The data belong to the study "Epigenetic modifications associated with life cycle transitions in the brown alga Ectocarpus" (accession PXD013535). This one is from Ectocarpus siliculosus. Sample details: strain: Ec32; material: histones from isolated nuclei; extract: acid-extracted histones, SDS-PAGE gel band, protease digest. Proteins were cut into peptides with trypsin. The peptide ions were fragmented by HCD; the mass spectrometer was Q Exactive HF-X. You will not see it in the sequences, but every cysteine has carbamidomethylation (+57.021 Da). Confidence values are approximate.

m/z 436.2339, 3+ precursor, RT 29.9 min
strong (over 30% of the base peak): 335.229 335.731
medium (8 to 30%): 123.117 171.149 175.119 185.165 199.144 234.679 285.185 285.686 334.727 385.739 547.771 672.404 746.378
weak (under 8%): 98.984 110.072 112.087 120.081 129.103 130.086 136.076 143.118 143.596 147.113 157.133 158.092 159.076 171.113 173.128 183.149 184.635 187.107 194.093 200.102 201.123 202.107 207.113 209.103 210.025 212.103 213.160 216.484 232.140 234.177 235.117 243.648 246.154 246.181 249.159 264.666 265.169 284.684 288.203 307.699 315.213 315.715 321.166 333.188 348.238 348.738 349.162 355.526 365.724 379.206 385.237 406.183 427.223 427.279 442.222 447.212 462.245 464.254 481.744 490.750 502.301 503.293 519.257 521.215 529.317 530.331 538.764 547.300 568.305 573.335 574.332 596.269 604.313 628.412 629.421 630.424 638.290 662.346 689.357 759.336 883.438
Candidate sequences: {"VIGGPHGDAGLTGR": 0.99}
Formula: C55H91N19O18
Precursor error: +0.7 ppm
Taxon: Ectocarpus siliculosus
Peptide ends: one end was not made by the enzyme
Order not fixed by the main ion series: G10-L11
What each peak is: {"y12^2+": 547.771, "a2": 185.165, "y8": 746.378, "y1": 175.119, "y13^2+": 604.313, "y6": 574.332, "y9^2+": 442.222, "immonium H": 110.072, "y10^2+": 490.750, "y9": 883.438, "int. GGPH": 349.162, "y5": 503.293, "b2": 213.160, "y11^2+": 519.257, "y7": 689.357, "y1-NH3": 158.092, "y12-H2O^2+": 538.764, "y3": 333.188, "y10-H2O^2+": 481.744, "y2": 232.140, "int. GGP": 212.103, "immonium R-NH3": 112.087}